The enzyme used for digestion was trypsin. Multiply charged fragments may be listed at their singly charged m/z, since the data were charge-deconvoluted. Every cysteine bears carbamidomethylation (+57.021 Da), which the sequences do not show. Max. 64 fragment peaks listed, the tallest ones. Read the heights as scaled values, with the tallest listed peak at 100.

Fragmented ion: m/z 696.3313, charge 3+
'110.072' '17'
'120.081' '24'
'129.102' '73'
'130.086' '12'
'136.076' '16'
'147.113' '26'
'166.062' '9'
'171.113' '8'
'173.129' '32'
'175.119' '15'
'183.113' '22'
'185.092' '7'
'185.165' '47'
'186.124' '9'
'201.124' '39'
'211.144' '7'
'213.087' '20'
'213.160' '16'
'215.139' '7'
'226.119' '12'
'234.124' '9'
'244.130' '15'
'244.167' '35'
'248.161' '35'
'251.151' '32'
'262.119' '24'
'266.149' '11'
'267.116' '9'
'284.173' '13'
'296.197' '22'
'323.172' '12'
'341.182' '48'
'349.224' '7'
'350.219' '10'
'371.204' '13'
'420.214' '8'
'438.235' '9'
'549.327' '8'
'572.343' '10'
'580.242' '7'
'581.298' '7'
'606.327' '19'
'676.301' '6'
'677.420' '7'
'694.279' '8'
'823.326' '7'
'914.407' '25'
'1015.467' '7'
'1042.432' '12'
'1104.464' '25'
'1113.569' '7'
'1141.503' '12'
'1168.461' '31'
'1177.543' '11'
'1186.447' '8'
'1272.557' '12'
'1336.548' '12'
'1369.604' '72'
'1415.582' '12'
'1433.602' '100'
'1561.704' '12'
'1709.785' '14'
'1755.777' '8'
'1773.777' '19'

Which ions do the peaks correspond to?
y1 +K = 147.113; y2 +T = 248.161; y5 +GCD = 580.242; y6 +N = 694.279; y7 +E = 823.326; y10 +PTM(ox) = 1168.461; y12 +PA = 1336.548; y13 +P = 1433.602; y14 +K = 1561.704; y16 +PD = 1773.777; b2 +IS = 201.124; y1-H2O = 129.102; y1-NH3 = 130.086; y10-CH4SO = 1104.464; y12-CH4SO = 1272.557; y13-CH4SO = 1369.604; y13-H2O = 1415.582; y16-CH4SO = 1709.785; y16-H2O = 1755.777; b2-H2O = 183.113; b3-H2O = 296.197; a2 = 173.129; internal PPA = 266.149; internal PDK = 341.182; internal PDKP = 438.235; internal PDKPPA = 606.327

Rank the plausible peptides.
ISLPDKPPAPTM(ox)ENGCDTK
Confidence: confident, 99%
Runners-up: none

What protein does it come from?
Protein suppressor of forked (LOC118280369, A0A9R0DJ45, Spodoptera frugiperda), residues 652 to 670 (not unique: other genes encoding it, 1).